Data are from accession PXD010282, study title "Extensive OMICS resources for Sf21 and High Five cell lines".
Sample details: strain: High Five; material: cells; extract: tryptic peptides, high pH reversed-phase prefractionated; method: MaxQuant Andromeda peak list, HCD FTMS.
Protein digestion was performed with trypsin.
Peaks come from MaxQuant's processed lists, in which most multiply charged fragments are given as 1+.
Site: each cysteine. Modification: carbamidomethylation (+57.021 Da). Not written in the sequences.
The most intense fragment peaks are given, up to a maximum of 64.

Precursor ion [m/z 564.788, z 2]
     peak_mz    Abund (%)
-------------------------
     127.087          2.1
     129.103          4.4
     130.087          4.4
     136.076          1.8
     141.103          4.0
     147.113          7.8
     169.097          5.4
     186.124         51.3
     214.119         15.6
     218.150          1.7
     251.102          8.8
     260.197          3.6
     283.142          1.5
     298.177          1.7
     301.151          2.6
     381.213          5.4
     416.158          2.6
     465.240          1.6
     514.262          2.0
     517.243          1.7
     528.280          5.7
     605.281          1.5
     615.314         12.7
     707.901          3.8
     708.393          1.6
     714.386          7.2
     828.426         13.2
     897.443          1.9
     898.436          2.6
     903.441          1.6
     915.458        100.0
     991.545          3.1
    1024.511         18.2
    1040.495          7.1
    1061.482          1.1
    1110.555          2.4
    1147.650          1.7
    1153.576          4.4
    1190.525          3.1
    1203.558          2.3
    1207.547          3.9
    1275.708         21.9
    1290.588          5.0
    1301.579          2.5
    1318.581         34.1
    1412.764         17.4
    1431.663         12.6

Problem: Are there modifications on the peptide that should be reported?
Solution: No modification to report.

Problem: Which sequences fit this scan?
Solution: NVSNVSFYAK - confident, 99%

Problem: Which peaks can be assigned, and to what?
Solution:
| m/z | ion |
|---|---|
| 129.103 | y1-H2O |
| 130.087 | y1-NH3 |
| 136.076 | immonium Y |
| 147.113 | y1 |
| 186.124 | a2 |
| 214.119 | b2 |
| 218.150 | y2 |
| 283.142 | b3-H2O |
| 301.151 | b3 |
| 381.213 | y3 |
| 514.262 | b5 |
| 528.280 | y4 |
| 615.314 | y5 |
| 714.386 | y6 |
| 828.426 | y7 |
| 897.443 | y8-H2O |
| 898.436 | y8-NH3 |
| 915.458 | y8 |